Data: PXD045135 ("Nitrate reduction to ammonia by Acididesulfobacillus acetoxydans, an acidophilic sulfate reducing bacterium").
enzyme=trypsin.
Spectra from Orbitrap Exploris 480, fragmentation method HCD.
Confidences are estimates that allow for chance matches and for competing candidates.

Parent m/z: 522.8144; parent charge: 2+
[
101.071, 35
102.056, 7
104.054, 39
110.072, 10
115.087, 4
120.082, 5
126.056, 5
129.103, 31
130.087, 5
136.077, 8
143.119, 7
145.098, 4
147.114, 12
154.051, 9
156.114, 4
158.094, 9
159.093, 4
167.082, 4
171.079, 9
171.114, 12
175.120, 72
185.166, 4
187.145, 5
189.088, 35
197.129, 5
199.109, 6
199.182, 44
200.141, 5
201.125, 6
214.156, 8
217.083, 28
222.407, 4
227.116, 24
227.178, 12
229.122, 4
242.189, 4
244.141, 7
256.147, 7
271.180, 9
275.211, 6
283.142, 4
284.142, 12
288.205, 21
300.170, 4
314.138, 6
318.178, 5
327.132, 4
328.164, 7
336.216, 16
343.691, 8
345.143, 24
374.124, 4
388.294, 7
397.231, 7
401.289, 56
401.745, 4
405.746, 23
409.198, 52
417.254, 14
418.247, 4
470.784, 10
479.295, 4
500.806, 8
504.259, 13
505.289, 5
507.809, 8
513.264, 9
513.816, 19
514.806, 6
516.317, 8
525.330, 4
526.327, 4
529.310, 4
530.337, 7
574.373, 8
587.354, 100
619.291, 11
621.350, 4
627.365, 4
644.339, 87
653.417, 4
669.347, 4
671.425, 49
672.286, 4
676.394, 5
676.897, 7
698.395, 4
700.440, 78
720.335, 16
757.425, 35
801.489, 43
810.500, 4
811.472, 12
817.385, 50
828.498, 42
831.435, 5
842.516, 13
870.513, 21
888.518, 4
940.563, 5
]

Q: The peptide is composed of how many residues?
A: Residues: 9.

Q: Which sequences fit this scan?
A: SRTLADLIR, almost certain

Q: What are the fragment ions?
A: y1 (175.120), y2 (288.205), y3 (401.289), y4 (516.317), y5 (587.354), y6 (700.440), y7 (801.489), y8²⁺ (479.295), b2 (244.141), b5 (529.310), b6 (644.339), b7 (757.425), b8 (870.513), y1-NH3 (158.094), y2-NH3 (271.180), y8-NH3 (940.563), y8-NH3²⁺ (470.784), b2-NH3 (227.116), b3-NH3 (328.164), a8 (842.516), LI-CO internal (199.182), LI internal (227.178)

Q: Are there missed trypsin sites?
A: missed=1; after R2.

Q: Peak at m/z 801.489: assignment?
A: The signal at m/z 801.489 is annotated y7: the last 7 residues (TLADLIR), charge 1+.

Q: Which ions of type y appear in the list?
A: y1, y2, y3, y4, y5, y6, y7 and y8.